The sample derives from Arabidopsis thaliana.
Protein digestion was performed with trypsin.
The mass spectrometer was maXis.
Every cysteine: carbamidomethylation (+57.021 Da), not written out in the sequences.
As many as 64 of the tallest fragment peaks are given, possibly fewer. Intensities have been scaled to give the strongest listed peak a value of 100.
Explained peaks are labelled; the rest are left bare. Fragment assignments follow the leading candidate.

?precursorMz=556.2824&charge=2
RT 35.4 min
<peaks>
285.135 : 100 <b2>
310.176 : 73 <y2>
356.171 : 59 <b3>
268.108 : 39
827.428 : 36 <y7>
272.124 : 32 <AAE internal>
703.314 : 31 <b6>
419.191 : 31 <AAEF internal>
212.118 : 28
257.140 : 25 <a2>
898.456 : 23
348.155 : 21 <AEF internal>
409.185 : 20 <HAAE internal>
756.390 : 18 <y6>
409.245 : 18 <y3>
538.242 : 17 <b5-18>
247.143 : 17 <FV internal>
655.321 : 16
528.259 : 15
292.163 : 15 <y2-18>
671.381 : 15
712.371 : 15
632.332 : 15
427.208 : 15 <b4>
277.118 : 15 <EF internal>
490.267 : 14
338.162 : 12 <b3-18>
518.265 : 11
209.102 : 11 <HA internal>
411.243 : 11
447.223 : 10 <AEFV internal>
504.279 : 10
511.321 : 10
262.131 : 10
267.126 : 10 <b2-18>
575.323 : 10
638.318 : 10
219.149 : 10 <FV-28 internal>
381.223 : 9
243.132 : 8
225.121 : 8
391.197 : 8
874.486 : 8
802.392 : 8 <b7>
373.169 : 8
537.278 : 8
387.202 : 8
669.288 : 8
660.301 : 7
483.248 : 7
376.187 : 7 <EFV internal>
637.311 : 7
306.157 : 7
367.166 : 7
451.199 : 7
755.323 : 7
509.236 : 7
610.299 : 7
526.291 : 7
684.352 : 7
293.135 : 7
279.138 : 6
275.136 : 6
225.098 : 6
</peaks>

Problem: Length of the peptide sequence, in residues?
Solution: Residues: 9.

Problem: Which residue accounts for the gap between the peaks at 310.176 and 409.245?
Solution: Gap 99.069: valine (V), residue mass 99.068.

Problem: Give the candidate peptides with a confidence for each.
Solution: FHAAEFVYK
P(correct): 0.95
Competing matches: -